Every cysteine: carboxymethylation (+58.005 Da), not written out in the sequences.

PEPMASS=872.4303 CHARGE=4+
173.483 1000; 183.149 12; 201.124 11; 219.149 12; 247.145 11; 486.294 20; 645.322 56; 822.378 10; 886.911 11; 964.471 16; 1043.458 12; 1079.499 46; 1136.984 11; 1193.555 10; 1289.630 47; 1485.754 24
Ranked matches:
* VFLDEAFGFDNTGTFQVLPVPLN[+0.9840]GEYEPLEK 60%
Measured neutral mass: 3485.692 Da
Assigned peaks:
- 645.322: y11^2+
- 1289.630: y11
- 1079.499: y9
- 1485.754: y13
- 486.294: y4
- 964.471: y8
- 219.149: a2
- 247.145: b2

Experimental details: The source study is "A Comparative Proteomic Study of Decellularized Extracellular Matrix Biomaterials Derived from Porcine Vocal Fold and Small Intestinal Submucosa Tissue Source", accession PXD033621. The sample is from Sus scrofa. Recorded for this sample: material: small intestinal submucosa; treatment: decellularized (commercial). Proteins were subjected to digestion with trypsin. Instrument | Orbitrap Fusion.